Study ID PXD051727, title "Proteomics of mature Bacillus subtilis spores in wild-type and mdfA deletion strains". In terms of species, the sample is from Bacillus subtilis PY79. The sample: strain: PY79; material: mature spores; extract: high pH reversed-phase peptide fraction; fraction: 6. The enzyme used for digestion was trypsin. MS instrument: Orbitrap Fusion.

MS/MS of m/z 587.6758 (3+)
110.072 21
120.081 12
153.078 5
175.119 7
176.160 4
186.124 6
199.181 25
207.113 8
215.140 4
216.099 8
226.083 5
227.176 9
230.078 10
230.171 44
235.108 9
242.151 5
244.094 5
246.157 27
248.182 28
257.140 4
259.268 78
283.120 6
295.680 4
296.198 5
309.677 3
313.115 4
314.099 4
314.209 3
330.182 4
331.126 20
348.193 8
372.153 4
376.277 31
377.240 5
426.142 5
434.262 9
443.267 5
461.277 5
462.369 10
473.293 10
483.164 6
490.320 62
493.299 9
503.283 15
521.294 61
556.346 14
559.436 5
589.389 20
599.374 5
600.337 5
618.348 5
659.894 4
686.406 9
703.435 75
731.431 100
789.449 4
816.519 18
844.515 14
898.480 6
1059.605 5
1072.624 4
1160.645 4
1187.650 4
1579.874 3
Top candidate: LISFLQNELNVNK[+229.1629]
Reliability: 0.99
Lower-ranked matches: n/a
Modified residues: a TMT 6/10/11-plex tag on K13 | Monoisotopic mass: 1760.0035 Da | Error: +1.2 ppm | Share of listed intensity explained: 44% | Backbone bonds with an ion: 9 of 12 | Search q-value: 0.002 | Taxon: Bacillus subtilis | Precursor neutral mass: 1760.006 Da | Order not shown by the fragments: L5-Q6, N7-E8
Ion assignments: y1 = 376.277, y2 = 490.320, y3 = 589.389, y4 = 703.435, y5 = 816.519, y7 = 1059.605, b2 = 227.176, b3 = 314.209, b4 = 461.277, y2-NH3 = 473.293, y4-NH3 = 686.406, b3-H2O = 296.198, b4-H2O = 443.267, b5-H2O = 556.346, a2 = 199.181, int. SF-CO = 207.113, int. NE-CO = 216.099, int. NE-H2O = 226.083, int. SF = 235.108, int. LQ = 242.151, int. NE = 244.094, int. ISF-H2O = 330.182, int. ISF = 348.193, int. QNE = 372.153, imm F = 120.081, intact tag = 230.171